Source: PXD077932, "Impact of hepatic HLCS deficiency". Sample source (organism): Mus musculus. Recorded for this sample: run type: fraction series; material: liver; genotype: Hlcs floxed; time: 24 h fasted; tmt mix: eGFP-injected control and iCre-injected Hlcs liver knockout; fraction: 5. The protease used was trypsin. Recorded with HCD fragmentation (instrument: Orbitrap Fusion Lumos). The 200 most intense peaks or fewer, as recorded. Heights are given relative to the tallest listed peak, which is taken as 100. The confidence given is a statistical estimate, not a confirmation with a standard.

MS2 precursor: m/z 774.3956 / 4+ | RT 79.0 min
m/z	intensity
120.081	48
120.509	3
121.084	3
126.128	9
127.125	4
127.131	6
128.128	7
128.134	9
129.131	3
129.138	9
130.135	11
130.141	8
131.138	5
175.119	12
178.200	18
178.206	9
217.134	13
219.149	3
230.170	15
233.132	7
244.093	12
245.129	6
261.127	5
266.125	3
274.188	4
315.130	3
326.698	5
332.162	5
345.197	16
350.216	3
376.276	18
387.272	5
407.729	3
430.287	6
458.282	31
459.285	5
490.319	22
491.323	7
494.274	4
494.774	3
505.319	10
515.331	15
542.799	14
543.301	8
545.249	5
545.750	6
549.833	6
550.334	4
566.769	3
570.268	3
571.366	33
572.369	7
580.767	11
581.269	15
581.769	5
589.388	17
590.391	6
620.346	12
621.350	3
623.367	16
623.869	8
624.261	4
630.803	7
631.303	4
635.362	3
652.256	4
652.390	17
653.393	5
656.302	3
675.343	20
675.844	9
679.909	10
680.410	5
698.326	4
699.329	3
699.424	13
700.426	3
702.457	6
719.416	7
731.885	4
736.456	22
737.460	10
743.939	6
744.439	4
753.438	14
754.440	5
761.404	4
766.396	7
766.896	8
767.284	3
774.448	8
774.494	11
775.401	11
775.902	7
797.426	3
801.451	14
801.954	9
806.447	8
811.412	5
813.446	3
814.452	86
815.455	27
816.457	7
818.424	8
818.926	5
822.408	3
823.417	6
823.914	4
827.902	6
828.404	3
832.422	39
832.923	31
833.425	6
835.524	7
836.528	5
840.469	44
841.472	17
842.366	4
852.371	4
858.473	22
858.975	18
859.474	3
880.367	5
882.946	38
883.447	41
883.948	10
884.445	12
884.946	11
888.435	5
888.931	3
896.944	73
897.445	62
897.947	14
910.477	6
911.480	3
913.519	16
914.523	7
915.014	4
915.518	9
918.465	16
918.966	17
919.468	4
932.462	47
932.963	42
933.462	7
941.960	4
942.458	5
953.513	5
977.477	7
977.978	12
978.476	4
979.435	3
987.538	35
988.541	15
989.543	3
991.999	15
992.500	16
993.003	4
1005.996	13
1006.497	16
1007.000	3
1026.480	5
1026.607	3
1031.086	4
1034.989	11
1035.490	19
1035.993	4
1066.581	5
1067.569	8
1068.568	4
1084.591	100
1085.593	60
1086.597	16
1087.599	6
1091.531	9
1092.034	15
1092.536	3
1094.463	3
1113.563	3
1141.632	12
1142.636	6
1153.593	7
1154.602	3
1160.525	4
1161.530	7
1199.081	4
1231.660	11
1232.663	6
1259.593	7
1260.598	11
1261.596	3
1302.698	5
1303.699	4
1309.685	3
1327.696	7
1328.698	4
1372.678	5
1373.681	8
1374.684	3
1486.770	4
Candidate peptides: not identified